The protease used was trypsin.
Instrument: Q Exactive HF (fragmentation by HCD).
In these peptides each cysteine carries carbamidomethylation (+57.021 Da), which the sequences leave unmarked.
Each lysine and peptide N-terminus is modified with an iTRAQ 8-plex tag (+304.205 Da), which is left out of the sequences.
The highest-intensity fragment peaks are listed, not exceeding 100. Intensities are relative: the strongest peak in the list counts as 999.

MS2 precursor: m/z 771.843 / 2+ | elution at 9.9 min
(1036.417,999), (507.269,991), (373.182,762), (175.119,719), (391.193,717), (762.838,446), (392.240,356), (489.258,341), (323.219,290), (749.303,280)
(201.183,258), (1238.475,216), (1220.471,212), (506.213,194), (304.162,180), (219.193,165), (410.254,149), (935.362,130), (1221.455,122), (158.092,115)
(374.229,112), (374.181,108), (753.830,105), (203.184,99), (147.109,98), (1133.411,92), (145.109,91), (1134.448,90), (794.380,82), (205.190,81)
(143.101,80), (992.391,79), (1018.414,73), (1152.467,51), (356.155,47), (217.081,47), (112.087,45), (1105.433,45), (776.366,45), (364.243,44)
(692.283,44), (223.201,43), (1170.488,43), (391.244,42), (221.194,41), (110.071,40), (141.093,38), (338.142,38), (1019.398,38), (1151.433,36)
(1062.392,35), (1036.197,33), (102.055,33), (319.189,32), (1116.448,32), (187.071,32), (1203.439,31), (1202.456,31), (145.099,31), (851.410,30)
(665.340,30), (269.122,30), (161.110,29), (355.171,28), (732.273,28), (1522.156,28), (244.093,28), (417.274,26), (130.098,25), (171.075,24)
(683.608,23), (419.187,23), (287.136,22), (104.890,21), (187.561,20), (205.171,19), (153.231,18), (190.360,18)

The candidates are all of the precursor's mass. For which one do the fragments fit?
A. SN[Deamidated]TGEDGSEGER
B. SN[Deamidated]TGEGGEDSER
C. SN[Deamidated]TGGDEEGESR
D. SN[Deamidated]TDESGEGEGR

Option B: SN[Deamidated]TGEGGEDSER. The matched b and y ions number 10 for A, 14 for B, 8 for C and 6 for D.

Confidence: 99%
Fragment ions: 102.055 immonium E, 112.087 immonium R-NH3, 158.092 y1-NH3, 175.119 y1, 187.071 int GE, 217.081 int N[Deamidated]T, 244.093 int GEG, 287.136 y2-NH3, 304.162 y2, 364.243 a1, 373.182 y3-H2O, 391.193 y3, 392.240 b1, 489.258 b2-H2O, 506.213 y4, 507.269 b2, 665.340 b4, 692.283 y6, 732.273 y7-NH3, 749.303 y7, 762.838 p-H2O++, 776.366 b5-H2O, 794.380 b5, 851.410 b6, 935.362 y9, 1018.414 y10-H2O, 1019.398 y10-NH3, 1036.417 y10, 1151.433 y11